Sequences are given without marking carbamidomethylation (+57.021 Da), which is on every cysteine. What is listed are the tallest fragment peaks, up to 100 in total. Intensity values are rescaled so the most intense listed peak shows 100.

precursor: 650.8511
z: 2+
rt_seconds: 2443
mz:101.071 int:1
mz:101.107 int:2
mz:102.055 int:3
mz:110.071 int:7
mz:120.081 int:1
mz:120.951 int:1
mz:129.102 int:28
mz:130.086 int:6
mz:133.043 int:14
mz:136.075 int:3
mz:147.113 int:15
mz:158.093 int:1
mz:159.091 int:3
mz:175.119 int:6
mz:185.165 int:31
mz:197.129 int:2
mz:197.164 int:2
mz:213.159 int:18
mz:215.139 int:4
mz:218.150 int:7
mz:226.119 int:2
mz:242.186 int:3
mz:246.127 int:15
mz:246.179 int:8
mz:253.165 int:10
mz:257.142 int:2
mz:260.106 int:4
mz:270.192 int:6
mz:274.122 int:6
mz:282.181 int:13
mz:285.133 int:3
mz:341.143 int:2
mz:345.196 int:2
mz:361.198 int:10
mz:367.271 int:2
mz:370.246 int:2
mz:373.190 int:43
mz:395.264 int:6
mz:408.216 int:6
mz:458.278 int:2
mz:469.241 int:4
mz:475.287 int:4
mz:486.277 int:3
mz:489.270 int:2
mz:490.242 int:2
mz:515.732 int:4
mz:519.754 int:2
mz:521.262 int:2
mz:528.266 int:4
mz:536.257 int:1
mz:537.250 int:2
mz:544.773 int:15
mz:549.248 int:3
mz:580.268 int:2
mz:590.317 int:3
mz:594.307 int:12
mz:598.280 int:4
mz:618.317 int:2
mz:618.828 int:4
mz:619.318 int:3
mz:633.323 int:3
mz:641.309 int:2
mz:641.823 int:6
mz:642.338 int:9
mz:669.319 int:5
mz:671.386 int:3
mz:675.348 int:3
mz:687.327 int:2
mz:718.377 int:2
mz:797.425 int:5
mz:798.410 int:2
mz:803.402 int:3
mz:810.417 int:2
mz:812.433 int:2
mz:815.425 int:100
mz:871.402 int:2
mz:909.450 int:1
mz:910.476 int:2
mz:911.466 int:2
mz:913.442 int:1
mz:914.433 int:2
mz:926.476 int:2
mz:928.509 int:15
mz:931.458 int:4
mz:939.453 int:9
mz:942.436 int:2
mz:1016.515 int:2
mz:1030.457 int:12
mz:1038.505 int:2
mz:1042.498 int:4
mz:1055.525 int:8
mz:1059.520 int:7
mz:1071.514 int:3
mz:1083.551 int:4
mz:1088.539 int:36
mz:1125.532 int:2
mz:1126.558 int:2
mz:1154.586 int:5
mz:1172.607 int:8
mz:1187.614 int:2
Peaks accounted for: 129.102 y_1-H2O, 147.113 y_1, 642.338 precursor-NH3(2+), 1055.525 b_8, 246.179 y_2, 1172.607 y_9, 1059.520 y_8, 130.086 y_1-NH3, 1154.586 b_9, 931.458 y_7, 528.266 b_8(2+), 1042.498 y_8-NH3, 102.055 E immonium, 675.348 y_5, 803.402 y_6, 159.091 W immonium, 242.186 b_2, 812.433 b_6, 1038.505 b_8-NH3, 926.476 b_7, 101.107 a_1, 370.246 b_3, 914.433 y_7-NH3, 519.754 b_8-NH3(2+), 521.262 y_8-H2O(2+), 489.270 y_4, 101.071 Q immonium, 913.442 y_7-H2O, 909.450 b_7-NH3
Best hit: KLQQQWNEVK - 99%
Modifications: none
Share of listed intensity explained: 21%
Bonds covered: 9 of 9
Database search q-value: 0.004
Precursor neutral mass: 1299.688 Da
Likely interfering peptide: IVCIPQDKEAK (2+), giving 213.159 b_2, 218.150 y_2, 373.190 b_3, 475.287 y_4, 486.277 b_4, 590.317 y_5, 815.425 y_7, 928.509 y_8, 1083.551 b_9, 1088.539 y_9, 1187.614 y_10

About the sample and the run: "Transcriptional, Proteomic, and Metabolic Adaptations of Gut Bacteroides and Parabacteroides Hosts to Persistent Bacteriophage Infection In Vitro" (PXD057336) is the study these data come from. The protein sample was treated with trypsin for digestion. Recorded with HCD fragmentation (instrument: Orbitrap Exploris 480).